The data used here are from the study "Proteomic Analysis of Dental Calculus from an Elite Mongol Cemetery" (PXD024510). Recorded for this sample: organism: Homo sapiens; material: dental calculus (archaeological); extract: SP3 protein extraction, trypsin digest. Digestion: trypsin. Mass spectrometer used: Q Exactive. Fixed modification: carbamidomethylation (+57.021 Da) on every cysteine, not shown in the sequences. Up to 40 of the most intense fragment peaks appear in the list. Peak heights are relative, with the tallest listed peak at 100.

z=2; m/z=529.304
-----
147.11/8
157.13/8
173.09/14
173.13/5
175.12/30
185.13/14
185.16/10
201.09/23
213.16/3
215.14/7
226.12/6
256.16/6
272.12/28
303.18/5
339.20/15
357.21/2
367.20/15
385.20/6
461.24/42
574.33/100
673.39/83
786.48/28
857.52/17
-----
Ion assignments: y1 = 175.12, y4 = 461.24, y5 = 574.33, y6 = 673.39, y7 = 786.48, y8 = 857.52, b2 = 201.09, b3 = 272.12, b4 = 385.20, b4-18 = 367.20, a2 = 173.09, a4 = 357.21, int. AL-28 = 157.13, int. AL = 185.13, int. LV-28 = 185.16, int. LV = 213.16, int. AAL = 256.16
Peptide matches:
1) EAALVLSQAR (confident)
Modified residues: none
Molecular formula: C45H80N14O15
Matched intensity: 90%
Bonds covered: 6 of 9
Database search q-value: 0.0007
Observed mass: 1056.593 Da